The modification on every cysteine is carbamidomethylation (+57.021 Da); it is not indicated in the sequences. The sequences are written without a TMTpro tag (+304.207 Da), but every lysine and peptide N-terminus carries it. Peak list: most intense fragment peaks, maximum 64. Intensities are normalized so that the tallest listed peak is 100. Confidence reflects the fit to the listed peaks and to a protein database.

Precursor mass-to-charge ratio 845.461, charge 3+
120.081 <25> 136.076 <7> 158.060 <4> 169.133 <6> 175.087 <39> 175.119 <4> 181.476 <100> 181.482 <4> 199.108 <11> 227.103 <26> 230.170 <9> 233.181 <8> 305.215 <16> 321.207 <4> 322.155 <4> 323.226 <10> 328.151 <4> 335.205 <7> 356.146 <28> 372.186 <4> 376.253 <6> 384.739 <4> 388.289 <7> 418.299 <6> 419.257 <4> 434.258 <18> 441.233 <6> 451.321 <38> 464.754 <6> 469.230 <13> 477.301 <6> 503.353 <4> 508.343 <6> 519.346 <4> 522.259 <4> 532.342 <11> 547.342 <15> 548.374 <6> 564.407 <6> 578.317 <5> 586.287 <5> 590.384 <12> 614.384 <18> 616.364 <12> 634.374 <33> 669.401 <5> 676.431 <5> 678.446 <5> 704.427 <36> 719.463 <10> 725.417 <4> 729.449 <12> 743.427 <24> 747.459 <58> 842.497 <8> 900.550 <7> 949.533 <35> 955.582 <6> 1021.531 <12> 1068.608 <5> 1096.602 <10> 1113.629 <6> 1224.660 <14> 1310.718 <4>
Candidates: {"EISLW[+15.9949]FQPEELVEYK": 0.90}
Modifications: oxidation on W5
Formula: C107[13C]14H182N20[15N]4O34
Calculated monoisotopic mass: 2533.3601 Da
Share of listed intensity explained: 54%
Backbone bonds with an ion: 12 of 14
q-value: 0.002
From protein: Nucleoside diphosphate kinase A (Nme1, P15532)
Residues: 129-143
Observed mass: 2533.361 Da
Residues whose order the peaks leave open: P8-E10
Identified fragments: y1 +K = 451.32, y2 +Y = 614.38, y3 +E = 743.43, y4 +V = 842.50, y5 +L = 955.58, y8 +PEE = 1310.72, b1 +E = 434.26, b2 +I = 547.34, b3 +S = 634.37, b4 +L = 747.46, b5 +W[+15.9949] = 949.53, b6 +F = 1096.60, b7 +Q = 1224.66, y3-H2O = 725.42, b3-H2O = 616.36, b4-H2O = 729.45, a2 = 519.35, a4 = 719.46, a6 = 1068.61, internal PE-CO = 199.11, internal PE = 227.10, internal PEE = 356.15, internal PEEL = 469.23, imm F = 120.08, imm Y = 136.08, cleaved tag = 305.22

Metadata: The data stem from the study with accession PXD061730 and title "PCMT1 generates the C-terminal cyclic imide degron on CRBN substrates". Organisms in this study: Homo sapiens and Mus musculus. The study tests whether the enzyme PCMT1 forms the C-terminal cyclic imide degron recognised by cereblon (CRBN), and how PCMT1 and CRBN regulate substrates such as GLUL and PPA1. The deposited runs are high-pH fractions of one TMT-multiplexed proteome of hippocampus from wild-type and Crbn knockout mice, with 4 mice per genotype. Sample conditions: run type: fraction series; material: hippocampus; tmt channels: wild type and Crbn knockout mice (4 each); fraction: 10. Protease used: trypsin. The mass spectrometer used was Orbitrap Eclipse, with HCD as the fragmentation method.